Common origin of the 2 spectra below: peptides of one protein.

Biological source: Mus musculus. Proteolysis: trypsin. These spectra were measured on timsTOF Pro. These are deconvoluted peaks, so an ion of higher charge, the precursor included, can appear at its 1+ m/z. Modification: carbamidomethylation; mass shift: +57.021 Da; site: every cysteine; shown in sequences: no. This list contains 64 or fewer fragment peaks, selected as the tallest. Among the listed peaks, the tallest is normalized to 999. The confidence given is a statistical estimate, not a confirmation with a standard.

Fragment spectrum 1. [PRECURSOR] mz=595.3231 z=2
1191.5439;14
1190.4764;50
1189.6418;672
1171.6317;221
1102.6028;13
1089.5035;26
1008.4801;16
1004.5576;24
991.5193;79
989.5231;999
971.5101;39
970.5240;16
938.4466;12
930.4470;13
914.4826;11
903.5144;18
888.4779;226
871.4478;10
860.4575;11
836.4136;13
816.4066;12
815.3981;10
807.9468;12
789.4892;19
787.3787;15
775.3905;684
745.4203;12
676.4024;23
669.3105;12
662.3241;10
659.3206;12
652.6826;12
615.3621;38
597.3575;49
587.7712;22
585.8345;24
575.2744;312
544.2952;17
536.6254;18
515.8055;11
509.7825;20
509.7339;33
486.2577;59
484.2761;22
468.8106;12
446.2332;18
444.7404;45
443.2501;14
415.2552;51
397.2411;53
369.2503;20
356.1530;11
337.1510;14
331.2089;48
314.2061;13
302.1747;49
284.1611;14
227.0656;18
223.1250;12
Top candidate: SITLK[Lactyl]EDGVR
Est. probability: 0.90
What each peak is: y(8) at 989.5231, y(6) at 775.3905, parent at 1189.6418, y(5) at 575.2744, y(7) at 888.4779, y(8)-H2O^2 at 486.2577, b(4)-H2O at 397.2411, b(4) at 415.2552, b(5)-H2O at 597.3575, y(3) at 331.2089, y(7)^2 at 444.7404, y(8)-H2O at 971.5101, b(5) at 615.3621, y(4) at 446.2332, internal TLK[Lactyl]E at 544.2952, b(3)-H2O at 284.1611, internal LK[Lactyl]E at 443.2501, internal LK[Lactyl] at 314.2061, y(9) at 1102.6028, y(7)-NH3 at 871.4478

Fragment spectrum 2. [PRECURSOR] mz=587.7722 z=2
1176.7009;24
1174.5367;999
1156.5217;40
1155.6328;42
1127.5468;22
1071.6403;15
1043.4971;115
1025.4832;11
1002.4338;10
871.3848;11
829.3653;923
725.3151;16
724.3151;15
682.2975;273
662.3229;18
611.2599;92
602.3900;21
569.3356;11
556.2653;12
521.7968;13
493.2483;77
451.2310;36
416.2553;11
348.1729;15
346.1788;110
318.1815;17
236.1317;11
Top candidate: MK[hydroxyisobutyryl]FACFER
Est. probability: 0.90
What each peak is: parent at 1174.5367, y(6) at 829.3653, y(5) at 682.2975, y(7) at 1043.4971, b(2) at 346.1788, y(4) at 611.2599, b(3) at 493.2483, y(3) at 451.2310, a(2) at 318.1815, b(5) at 724.3151, y(7)-H2O at 1025.4832, b(6) at 871.3848

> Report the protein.
Solute carrier family 25 member 3 (Slc25a3, Q8VEM8).

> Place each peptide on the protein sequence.
SITLKEDGVR (103-112), MKFACFER (228-235).

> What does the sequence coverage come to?
covered=18; length=357 residues; coverage=5%